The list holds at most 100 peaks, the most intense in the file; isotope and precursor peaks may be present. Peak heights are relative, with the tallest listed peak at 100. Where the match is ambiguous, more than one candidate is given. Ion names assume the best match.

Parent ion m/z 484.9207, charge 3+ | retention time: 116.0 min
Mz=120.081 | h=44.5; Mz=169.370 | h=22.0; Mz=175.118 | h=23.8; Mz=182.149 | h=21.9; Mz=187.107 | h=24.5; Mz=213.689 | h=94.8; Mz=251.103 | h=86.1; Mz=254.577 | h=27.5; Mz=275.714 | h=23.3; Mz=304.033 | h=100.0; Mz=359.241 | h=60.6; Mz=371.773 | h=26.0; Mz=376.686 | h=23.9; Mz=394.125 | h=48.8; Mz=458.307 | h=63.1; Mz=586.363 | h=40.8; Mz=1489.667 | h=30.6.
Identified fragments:
120.08 F immonium
175.12 y1
251.10 a2
359.24 y3
394.13 b3
458.31 y4
586.36 y6
Candidate sequences:
* DYDVLFNGAVALR | 90%
Elemental formula: C66H101N17O20 | Calculated mass: 1451.7409 Da | Precursor mass error: -0.4 ppm | Explained intensity: 48% | Source protein: 26 kDa antigen (ahpC, A0AAI8QGK0) | Protein positions: 112-124 | Taxon: Helicobacter cinaedi | Measured neutral mass: 1451.740 Da | Order not shown by the fragments: D1-D3, V4-N7, G8-A9, A11-L12

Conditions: The sample material stems from Helicobacter cinaedi CCUG 18818 = ATCC BAA-847. Sample details: strain: ATCC BAA-847. The peptides come from proteins digested with trypsin. Mass spectrometer: Q Exactive HF.